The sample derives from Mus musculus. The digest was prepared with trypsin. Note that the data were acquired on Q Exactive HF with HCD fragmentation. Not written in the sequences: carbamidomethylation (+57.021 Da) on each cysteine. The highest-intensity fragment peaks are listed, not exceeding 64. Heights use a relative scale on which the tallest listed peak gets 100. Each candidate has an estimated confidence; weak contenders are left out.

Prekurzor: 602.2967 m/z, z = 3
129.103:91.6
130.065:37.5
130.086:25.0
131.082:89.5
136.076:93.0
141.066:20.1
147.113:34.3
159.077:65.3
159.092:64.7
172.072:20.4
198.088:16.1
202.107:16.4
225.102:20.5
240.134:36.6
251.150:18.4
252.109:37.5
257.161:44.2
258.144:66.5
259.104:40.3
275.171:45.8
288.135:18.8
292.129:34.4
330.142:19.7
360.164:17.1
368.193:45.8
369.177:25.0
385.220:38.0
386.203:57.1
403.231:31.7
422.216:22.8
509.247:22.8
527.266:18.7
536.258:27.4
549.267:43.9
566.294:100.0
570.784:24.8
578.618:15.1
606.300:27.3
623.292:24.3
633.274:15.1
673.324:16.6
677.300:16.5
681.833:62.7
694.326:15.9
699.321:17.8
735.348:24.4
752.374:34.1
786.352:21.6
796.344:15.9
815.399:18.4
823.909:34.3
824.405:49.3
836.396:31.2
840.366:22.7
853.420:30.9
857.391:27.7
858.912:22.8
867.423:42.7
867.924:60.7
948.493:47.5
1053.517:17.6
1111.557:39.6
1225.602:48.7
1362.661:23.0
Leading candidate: ASGNIHNYLT[Dehydrated]WYQQK
Assignment confidence: 30%
Not ruled out: none
Annotation: y1 at 147.113, y2 at 275.171, y3 at 403.231, y4 at 566.294, y5 at 752.374, y7 at 948.493, y8 at 1111.557, y9 at 1225.602, y10 at 1362.661, y10^2+ at 681.833, y13^2+ at 823.909, y14^2+ at 867.423, y14^3+ at 578.618, b2 at 159.077, b4 at 330.142, b7 at 694.326, b8 at 857.391, b10 at 1053.517, y1-H2O at 129.103, y1-NH3 at 130.086, y2-H2O at 257.161, y2-NH3 at 258.144, y3-H2O at 385.220, y3-NH3 at 386.203, y4-NH3 at 549.267, y5-NH3 at 735.348, y10-NH3^2+ at 673.324, y13-NH3^2+ at 815.399, y14-NH3^2+ at 858.912, b2-H2O at 141.066, b3-H2O at 198.088, b7-NH3 at 677.300, b8-NH3 at 840.366, a2 at 131.082, int. GN at 172.072, int. IH at 251.150, int. HN at 252.109, int. SGN at 259.104, int. YQ at 292.129, int. GNIH at 422.216, immonium Y at 136.076, immonium W at 159.092, y13^2+ 13C at 824.405, y14^2+ 13C at 867.924